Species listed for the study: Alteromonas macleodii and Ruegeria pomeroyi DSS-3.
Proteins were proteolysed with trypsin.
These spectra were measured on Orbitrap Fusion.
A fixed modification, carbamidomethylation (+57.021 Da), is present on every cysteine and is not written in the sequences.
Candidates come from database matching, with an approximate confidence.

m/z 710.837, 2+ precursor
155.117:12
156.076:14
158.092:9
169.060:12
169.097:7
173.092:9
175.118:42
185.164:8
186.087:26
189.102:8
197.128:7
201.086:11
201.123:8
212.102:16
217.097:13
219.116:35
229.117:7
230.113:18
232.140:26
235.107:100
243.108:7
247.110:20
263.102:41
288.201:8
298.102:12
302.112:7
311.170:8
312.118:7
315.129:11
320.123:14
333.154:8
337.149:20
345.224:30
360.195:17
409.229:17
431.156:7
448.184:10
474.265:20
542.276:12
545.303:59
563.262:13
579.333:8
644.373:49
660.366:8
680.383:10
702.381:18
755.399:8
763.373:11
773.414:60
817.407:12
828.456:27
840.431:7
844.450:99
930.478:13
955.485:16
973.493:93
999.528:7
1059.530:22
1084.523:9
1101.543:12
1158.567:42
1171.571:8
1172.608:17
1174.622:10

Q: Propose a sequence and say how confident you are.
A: N[Deamidated]FGQEAEVAEIGR (prob. 0.95)

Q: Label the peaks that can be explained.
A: 158.092 -> y1-NH3; 173.092 -> EA-CO internal; 175.118 -> y1; 186.087 -> GQ internal; 201.086 -> EA internal; 201.123 -> EV-CO internal; 229.117 -> EV internal; 232.140 -> y2; 235.107 -> a2; 263.102 -> b2; 302.112 -> b3-H2O; 315.129 -> GQE internal; 320.123 -> b3; 333.154 -> FGQ internal; 345.224 -> y3; 431.156 -> b4-NH3; 448.184 -> b4; 474.265 -> y4; 542.276 -> y10-H2O²⁺; 545.303 -> y5; 644.373 -> y6; 755.399 -> y7-H2O; 773.414 -> y7; 844.450 -> y8; 955.485 -> y9-H2O; 973.493 -> y9; 1084.523 -> y10-NH3; 1101.543 -> y10; 1158.567 -> y11